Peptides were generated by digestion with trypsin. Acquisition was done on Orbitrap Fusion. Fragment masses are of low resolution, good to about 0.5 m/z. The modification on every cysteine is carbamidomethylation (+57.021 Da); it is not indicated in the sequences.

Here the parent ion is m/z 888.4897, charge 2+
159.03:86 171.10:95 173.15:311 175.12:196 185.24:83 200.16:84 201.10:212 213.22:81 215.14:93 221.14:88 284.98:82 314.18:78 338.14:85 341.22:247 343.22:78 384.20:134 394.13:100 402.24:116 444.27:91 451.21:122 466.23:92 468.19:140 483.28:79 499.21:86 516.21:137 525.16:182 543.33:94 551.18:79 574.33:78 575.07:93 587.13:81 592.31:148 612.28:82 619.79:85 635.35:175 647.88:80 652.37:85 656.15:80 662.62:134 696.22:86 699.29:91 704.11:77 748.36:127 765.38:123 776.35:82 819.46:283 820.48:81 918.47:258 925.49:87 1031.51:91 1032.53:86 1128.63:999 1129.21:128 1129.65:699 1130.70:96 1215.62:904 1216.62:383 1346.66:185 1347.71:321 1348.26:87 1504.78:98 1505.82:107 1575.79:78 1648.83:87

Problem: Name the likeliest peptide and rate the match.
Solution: SLAGTMSPLVALALFER - 0.99

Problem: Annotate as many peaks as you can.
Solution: 175.12 -> y1 | 451.21 -> y3 | 635.35 -> y5 | 748.36 -> y6 | 819.46 -> y7 | 918.47 -> y8 | 1031.51 -> y9 | 516.21 -> y9(2+) | 1128.63 -> y10 | 1215.62 -> y11 | 1346.66 -> y12 | 1504.78 -> y14 | 1575.79 -> y15 | 201.10 -> b2 | 543.33 -> b6-H2O | 173.15 -> a2 | 402.24 -> a5 | 820.48 -> y7 M+1 | 1216.62 -> y11 M+1 | 1505.82 -> y14 M+1

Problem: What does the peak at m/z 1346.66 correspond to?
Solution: Ion: y12. m/z: 1346.66. Corresponds to the last 12 residues (MSPLVALALFER), charge 1+.

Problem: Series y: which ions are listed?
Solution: y1, y3, y5, y6, y7, y8, y9, y10, y11, y12, y14 and y15.

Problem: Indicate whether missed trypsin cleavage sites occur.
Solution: None present.

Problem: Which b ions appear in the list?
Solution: b2.